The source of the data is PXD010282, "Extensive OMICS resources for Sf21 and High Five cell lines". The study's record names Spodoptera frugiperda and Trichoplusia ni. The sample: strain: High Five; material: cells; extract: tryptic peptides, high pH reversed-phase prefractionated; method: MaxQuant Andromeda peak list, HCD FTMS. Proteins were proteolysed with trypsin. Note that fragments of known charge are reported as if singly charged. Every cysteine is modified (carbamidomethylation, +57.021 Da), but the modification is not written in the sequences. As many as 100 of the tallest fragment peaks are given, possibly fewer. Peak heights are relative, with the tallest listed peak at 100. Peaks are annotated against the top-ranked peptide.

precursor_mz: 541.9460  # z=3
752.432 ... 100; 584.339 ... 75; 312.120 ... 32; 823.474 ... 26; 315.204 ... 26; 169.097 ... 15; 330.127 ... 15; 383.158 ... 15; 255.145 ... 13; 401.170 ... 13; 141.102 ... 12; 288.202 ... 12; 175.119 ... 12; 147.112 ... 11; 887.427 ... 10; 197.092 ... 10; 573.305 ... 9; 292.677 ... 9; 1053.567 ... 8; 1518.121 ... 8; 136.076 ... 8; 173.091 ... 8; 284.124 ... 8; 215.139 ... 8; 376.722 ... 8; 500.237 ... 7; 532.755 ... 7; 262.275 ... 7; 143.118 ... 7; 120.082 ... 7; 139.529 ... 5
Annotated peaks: 147.112 y1 +K | 315.204 y3 +PA | 584.339 y6 +PAT | 292.677 y6++ | 752.432 y8 +PA | 376.722 y8++ | 823.474 y9 +A | 1053.567 y11 +TE | 330.127 b3 +(ac)-ADT | 401.170 b4 +A | 500.237 b5 +V | 312.120 b3-H2O | 383.158 b4-H2O | 141.102 int AP-CO | 169.097 int AP | 173.091 int TA
Potential peptides:
- (ac)-ADTAVATEAPAPATPAK | secure, 99%
Mods: acetylation on the N-terminus
Elemental formula: C70H114N18O26
Monoisotopic mass: 1622.8152 Da
Error: +0.6 ppm
Share of listed intensity explained: 75%
Backbone bonds with an ion: 9 of 16
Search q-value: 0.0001
Precursor neutral mass: 1622.816 Da
Order taken from the database: A1-T3, T7-E8, P10-A11, P12-T14, P15-A16